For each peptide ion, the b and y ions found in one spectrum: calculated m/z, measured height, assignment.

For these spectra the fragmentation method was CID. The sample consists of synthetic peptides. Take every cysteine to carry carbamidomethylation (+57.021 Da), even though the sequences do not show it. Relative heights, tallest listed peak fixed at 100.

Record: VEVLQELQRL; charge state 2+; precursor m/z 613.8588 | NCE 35
{229.118, 10} = b2
{288.203, 13} = y2
{328.187, 10} = b3
{393.727, 1} = y6++
{416.262, 12} = y3
{441.271, 6} = b4
{450.269, 1} = y7++
{499.803, 6} = y8++
{529.346, 9} = y4
{548.311, 100} = b9++
{564.325, 1} = y9++
{569.329, 6} = b5
{658.388, 15} = y5
{698.372, 6} = b6
{786.447, 18} = y6
{811.456, 9} = b7
{899.531, 12} = y7
{939.515, 11} = b8
{998.599, 11} = y8
{1095.616, 1} = b9
{1127.642, 1} = y9

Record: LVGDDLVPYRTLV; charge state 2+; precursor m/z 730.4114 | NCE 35
{213.160, 1} = b2
{231.170, 1} = y2
{270.181, 1} = b3
{332.218, 1} = y3
{374.721, 1} = y6++
{385.208, 2} = b4
{424.255, 1} = y7++
{488.319, 2} = y4
{500.235, 6} = b5
{538.311, 1} = y9++
{564.806, 1} = b10++
{613.319, 12} = b6
{615.330, 6} = b11++
{624.335, 1} = y11++
{651.382, 1} = y5
{671.872, 24} = b12++
{673.869, 1} = y12++
{712.388, 46} = b7
{748.435, 100} = y6
{809.440, 1} = b8
{847.504, 11} = y7
{960.588, 3} = y8
{972.504, 2} = b9
{1075.615, 2} = y9
{1128.605, 2} = b10
{1190.642, 1} = y10
{1229.652, 2} = b11
{1247.663, 6} = y11
{1342.737, 1} = b12
{1346.731, 1} = y12

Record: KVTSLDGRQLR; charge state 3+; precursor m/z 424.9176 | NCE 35
{165.113, 1} = b3++
{175.119, 2} = y1
{208.629, 1} = b4++
{208.634, 1} = y3++
{228.171, 2} = b2
{265.171, 1} = b5++
{286.685, 1} = y4++
{288.203, 1} = y2
{315.196, 100} = y5++
{322.684, 1} = b6++
{329.218, 1} = b3
{351.195, 1} = b7++
{372.709, 8} = y6++
{416.250, 4} = b4
{416.262, 4} = y3
{429.246, 1} = b8++
{429.251, 1} = y7++
{472.767, 8} = y8++
{493.275, 1} = b9++
{523.291, 84} = y9++
{529.334, 1} = b5
{549.817, 1} = b10++
{572.363, 7} = y4
{572.825, 77} = y10++
{629.384, 2} = y5
{644.361, 18} = b6
{701.383, 1} = b7
{744.411, 1} = y6
{857.484, 1} = b8
{857.495, 1} = y7
{944.527, 1} = y8

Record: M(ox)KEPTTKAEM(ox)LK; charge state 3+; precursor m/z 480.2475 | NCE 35
{147.113, 5} = y1
{203.094, 1} = b3++
{204.120, 1} = y3++
{251.620, 1} = b4++
{260.197, 3} = y2
{276.138, 21} = b2
{304.160, 3} = y5++
{368.207, 15} = y6++
{405.180, 60} = b3
{407.232, 11} = y3
{416.715, 20} = b7++
{418.731, 13} = y7++
{469.255, 20} = y8++
{502.233, 3} = b4
{516.755, 7} = b9++
{517.781, 100} = y9++
{536.275, 14} = y4
{582.302, 35} = y10++
{590.273, 13} = b10++
{603.281, 7} = b5
{607.312, 64} = y5
{646.350, 40} = y11++
{646.815, 40} = b11++
{704.328, 17} = b6
{735.407, 11} = y6
{832.423, 1} = b7
{836.455, 5} = y7
{903.460, 1} = b8
{937.502, 1} = y8
{1032.503, 1} = b9
{1034.555, 3} = y9
{1163.598, 1} = y10

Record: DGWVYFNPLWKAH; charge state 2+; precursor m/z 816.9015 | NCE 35
{227.114, 1} = y2
{355.209, 14} = y3
{359.135, 43} = b3
{376.216, 1} = y6++
{433.238, 2} = y7++
{458.203, 19} = b4
{506.772, 3} = y8++
{541.288, 18} = y4
{588.303, 18} = y9++
{621.267, 13} = b5
{637.838, 38} = y10++
{654.372, 5} = y5
{730.877, 12} = y11++
{739.367, 2} = b12++
{751.425, 80} = y6
{759.388, 67} = y12++
{768.335, 13} = b6
{865.468, 63} = y7
{882.378, 8} = b7
{979.431, 2} = b8
{1012.536, 66} = y8
{1092.515, 8} = b9
{1175.600, 100} = y9
{1274.668, 22} = y10
{1278.594, 15} = b10
{1406.689, 3} = b11
{1460.747, 5} = y11
{1477.726, 50} = b12

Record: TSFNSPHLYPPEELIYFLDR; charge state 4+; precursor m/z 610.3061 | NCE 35
{175.119, 1} = y1
{189.087, 1} = b2
{275.653, 2} = y4++
{290.146, 13} = y2
{357.184, 23} = y5++
{386.175, 1} = b7++
{403.230, 23} = y3
{413.727, 9} = y6++
{442.717, 2} = b8++
{450.198, 1} = b4
{470.269, 6} = y7++
{524.248, 6} = b9++
{534.790, 8} = y8++
{537.230, 3} = b5
{550.298, 58} = y4
{599.311, 12} = y9++
{621.301, 2} = b11++
{634.283, 2} = b6
{634.665, 2} = y15+++
{663.675, 3} = y16+++
{696.364, 4} = y11++
{713.362, 100} = y5
{750.713, 51} = y18+++
{771.342, 3} = b7
{777.896, 4} = y12++
{779.723, 2} = y19+++
{826.446, 14} = y6
{834.438, 2} = y13++
{863.428, 71} = b15++
{884.426, 2} = b8
{939.530, 2} = y7
{944.959, 13} = b16++
{951.493, 1} = y15++
{1018.494, 7} = b17++
{1047.489, 2} = b9
{1068.572, 1} = y8
{1132.549, 2} = b19++

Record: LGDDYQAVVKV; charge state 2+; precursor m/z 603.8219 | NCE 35
{171.113, 1} = b2
{246.181, 37} = y2
{258.181, 1} = y5++
{286.140, 4} = b3
{322.211, 1} = y6++
{345.250, 24} = y3
{401.167, 12} = b4
{444.318, 13} = y4
{461.256, 1} = y8++
{515.355, 18} = y5
{545.282, 10} = b10++
{547.280, 1} = y10++
{564.230, 7} = b5
{643.414, 13} = y6
{692.289, 14} = b6
{763.326, 11} = b7
{806.477, 19} = y7
{862.394, 35} = b8
{921.504, 10} = y8
{961.463, 100} = b9
{1036.531, 14} = y9
{1089.557, 3} = b10
{1093.552, 13} = y10

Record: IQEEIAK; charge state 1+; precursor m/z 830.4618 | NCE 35
{242.150, 4} = b2
{331.234, 17} = y3
{371.193, 45} = b3
{460.277, 68} = y4
{500.235, 66} = b4
{589.319, 100} = y5
{613.319, 53} = b5
{684.356, 85} = b6
{717.378, 40} = y6

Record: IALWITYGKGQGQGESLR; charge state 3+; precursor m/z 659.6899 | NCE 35
{185.128, 1} = b2
{188.121, 1} = y3++
{281.153, 1} = y5++
{288.203, 1} = y2
{298.213, 6} = b3
{345.182, 1} = y6++
{373.693, 1} = y7++
{375.235, 2} = y3
{437.723, 1} = y8++
{466.233, 1} = y9++
{484.292, 22} = b4
{504.278, 2} = y4
{523.805, 1} = b9++
{530.281, 8} = y10++
{552.316, 2} = b10++
{558.791, 21} = y11++
{561.299, 13} = y5
{597.376, 17} = b5
{616.345, 10} = b11++
{640.323, 29} = y12++
{644.856, 5} = b12++
{689.358, 2} = y6
{690.847, 87} = y13++
{698.424, 3} = b6
{708.885, 6} = b13++
{737.396, 2} = b14++
{746.379, 8} = y7
{747.389, 100} = y14++
{801.917, 3} = b15++
{840.429, 63} = y15++
{845.433, 2} = b16++
{861.487, 5} = b7
{874.438, 1} = y8
{896.971, 46} = y16++
{918.508, 2} = b8
{931.459, 3} = y9
{932.489, 10} = y17++
{1046.603, 1} = b9
{1059.554, 1} = y10
{1103.625, 1} = b10
{1116.576, 1} = y11
{1231.683, 1} = b11
{1288.705, 1} = b12
{1416.763, 1} = b13

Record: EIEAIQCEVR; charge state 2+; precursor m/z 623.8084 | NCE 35
{175.119, 1} = y1
{243.134, 3} = b2
{274.187, 7} = y2
{346.163, 3} = y5++
{372.177, 4} = b3
{403.230, 12} = y3
{438.224, 4} = y7++
{443.214, 12} = b4
{502.745, 21} = y8++
{556.298, 17} = b5
{559.287, 2} = y9++
{563.261, 44} = y4
{684.356, 6} = b6
{691.319, 100} = y5
{804.403, 33} = y6
{844.387, 4} = b7
{875.440, 25} = y7
{973.430, 3} = b8
{1004.483, 15} = y8
{1072.498, 5} = b9
{1117.567, 1} = y9

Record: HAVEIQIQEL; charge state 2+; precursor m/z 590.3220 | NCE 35
{209.103, 1} = b2
{261.145, 13} = y2
{308.172, 2} = b3
{339.682, 2} = b6++
{389.203, 22} = y3
{396.224, 11} = b7++
{437.214, 6} = b4
{460.253, 12} = b8++
{502.287, 16} = y4
{524.775, 100} = b9++
{550.298, 19} = b5
{630.346, 12} = y5
{678.357, 32} = b6
{743.430, 4} = y6
{791.441, 49} = b7
{872.472, 2} = y7
{919.500, 44} = b8
{971.541, 1} = y8
{1042.578, 1} = y9
{1048.542, 7} = b9

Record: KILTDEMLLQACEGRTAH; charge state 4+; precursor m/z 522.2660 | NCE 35
{156.077, 4} = y1
{162.092, 1} = y4+++
{178.139, 1} = b3++
{181.100, 1} = y5+++
{224.114, 1} = y6+++
{227.114, 2} = y2
{242.186, 3} = b2
{271.146, 2} = y5++
{277.457, 1} = y7+++
{286.176, 1} = b5++
{301.136, 1} = y8+++
{328.162, 2} = y3
{335.667, 2} = y6++
{343.823, 8} = y9+++
{355.270, 4} = b3
{381.517, 26} = y10+++
{415.682, 15} = y7++
{416.218, 11} = b7++
{419.212, 15} = y11+++
{451.201, 40} = y8++
{456.318, 3} = b4
{462.892, 7} = y12+++
{472.760, 21} = b8++
{484.263, 6} = y4
{505.906, 11} = y13+++
{515.230, 51} = y9++
{529.302, 9} = b9++
{541.284, 6} = y5
{544.249, 2} = y14+++
{571.772, 100} = y10++
{577.931, 1} = y15+++
{586.967, 2} = b15+++
{593.331, 16} = b10++
{620.650, 2} = b16+++
{628.314, 38} = y11++
{628.850, 38} = b11++
{644.329, 2} = b17+++
{653.320, 14} = y17+++
{670.327, 3} = y6
{693.834, 6} = y12++
{700.388, 12} = b6
{758.356, 1} = y13++
{773.386, 2} = b13++
{830.357, 3} = y7
{831.428, 20} = b7
{866.393, 1} = y15++
{901.394, 1} = y8
{930.471, 4} = b16++
{944.512, 14} = b8
{979.477, 1} = y17++
{1029.453, 1} = y9
{1057.596, 3} = b9
{1142.537, 1} = y10
{1255.621, 1} = y11

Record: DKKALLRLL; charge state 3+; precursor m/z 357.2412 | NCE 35
{132.102, 7} = y1
{186.616, 1} = b3++
{201.147, 2} = y3++
{222.134, 3} = b4++
{244.129, 5} = b2
{245.186, 5} = y2
{257.689, 9} = y4++
{278.676, 15} = b5++
{335.218, 5} = b6++
{349.750, 1} = y6++
{372.224, 4} = b3
{401.287, 49} = y3
{413.797, 26} = y7++
{443.261, 8} = b4
{469.811, 16} = b8++
{477.845, 13} = y8++
{514.371, 100} = y4
{556.345, 3} = b5
{627.455, 9} = y5
{669.429, 1} = b6
{698.492, 4} = y6
{826.587, 1} = y7